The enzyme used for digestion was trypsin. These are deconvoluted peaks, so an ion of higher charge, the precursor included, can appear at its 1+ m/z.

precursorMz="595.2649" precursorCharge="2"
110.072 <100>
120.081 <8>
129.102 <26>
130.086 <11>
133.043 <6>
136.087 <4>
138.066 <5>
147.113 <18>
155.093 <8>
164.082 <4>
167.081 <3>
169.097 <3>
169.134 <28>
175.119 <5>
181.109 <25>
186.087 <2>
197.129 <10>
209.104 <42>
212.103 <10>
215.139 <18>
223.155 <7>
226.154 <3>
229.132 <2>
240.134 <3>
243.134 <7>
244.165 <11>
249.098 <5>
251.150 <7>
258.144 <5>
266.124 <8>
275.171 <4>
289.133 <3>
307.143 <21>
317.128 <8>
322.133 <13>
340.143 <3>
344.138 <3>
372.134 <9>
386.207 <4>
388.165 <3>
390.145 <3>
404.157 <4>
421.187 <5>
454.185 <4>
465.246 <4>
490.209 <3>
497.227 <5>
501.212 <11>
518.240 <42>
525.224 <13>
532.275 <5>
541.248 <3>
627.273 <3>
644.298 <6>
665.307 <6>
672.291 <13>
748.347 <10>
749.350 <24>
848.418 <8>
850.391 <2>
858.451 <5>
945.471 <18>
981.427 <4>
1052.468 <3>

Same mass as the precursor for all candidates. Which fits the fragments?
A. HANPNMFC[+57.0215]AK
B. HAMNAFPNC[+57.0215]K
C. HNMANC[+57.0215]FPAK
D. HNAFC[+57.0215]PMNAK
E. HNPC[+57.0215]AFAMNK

B, i.e. HAMNAFPNC[+57.0215]K. Matching b and y ions: 4 for A, 13 for B, 3 for C, 2 for D and 3 for E.

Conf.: 0.99
Peak labels: 110.072 [imm(H)]; 120.081 [imm(F)]; 129.102 [y1-H2O]; 130.086 [y1-NH3]; 133.043 [imm(C(cam))]; 147.113 [y1]; 181.109 [a2]; 186.087 [internal-NA]; 209.104 [b2]; 212.103 [internal-PN]; 289.133 [y2-H2O]; 307.143 [y2]; 317.128 [internal-AMN]; 322.133 [b3-H2O]; 340.143 [b3]; 372.134 [internal-PNC[+57.0215]]; 388.165 [internal-AMNA]; 404.157 [y3-NH3]; 421.187 [y3]; 454.185 [b4]; 497.227 [a5]; 501.212 [y4-NH3]; 518.240 [y4]; 525.224 [b5]; 644.298 [a6]; 665.307 [y5]; 672.291 [b6]; 850.391 [y7]; 981.427 [y8]; 1052.468 [y9]